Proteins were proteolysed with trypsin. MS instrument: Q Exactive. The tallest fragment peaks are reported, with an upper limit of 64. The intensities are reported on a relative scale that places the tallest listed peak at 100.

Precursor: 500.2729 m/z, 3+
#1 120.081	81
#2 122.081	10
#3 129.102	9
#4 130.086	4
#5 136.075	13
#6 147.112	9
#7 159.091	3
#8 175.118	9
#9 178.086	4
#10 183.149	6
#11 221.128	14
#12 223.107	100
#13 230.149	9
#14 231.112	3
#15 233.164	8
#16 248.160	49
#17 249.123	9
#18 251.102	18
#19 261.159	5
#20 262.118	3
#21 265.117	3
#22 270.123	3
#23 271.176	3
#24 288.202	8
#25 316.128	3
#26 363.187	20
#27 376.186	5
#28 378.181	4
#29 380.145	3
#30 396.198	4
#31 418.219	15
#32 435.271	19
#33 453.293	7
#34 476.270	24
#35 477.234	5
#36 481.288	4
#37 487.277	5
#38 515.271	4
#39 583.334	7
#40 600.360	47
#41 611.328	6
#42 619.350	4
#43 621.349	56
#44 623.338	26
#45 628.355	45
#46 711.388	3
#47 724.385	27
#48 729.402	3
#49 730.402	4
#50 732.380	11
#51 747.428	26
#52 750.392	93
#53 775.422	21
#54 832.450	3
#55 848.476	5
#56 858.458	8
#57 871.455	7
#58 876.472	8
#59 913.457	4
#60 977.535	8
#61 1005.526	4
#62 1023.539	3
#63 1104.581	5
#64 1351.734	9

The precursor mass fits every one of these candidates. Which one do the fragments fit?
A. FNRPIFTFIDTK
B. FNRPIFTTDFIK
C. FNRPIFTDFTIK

Candidate A. Per candidate, the matched b and y ions number 16 for A, 13 for B and 12 for C.

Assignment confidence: 99%
Peak labels:
120.081,F immonium
248.160,y2
600.360,a5
628.355,b5
724.385,y6
747.428,a6
623.338,y5
476.270,y4
775.422,b6
363.187,y3
418.219,b3
221.128,int FT-CO
129.102,y1-H2O
249.123,int FT
147.112,y1
230.149,y2-H2O
1351.734,y11
233.164,int IF-CO
876.472,b7
858.458,b7-H2O
871.455,y7
611.328,b5-NH3
487.277,a4
261.159,int IF
477.234,int TFID
376.186,int FID
848.476,a7
515.271,b4
619.350,y10²⁺
130.086,y1-NH3
1005.526,b8-H2O
481.288,int NRPI
262.118,b2
231.112,int FT-H2O
1023.539,b8
Likely also present: SYEWFLR [z=2] - y1 175.118, b2 251.102, y2 288.202, b3 380.145, y3 435.271, y4 621.349, y5 750.392, y6 913.457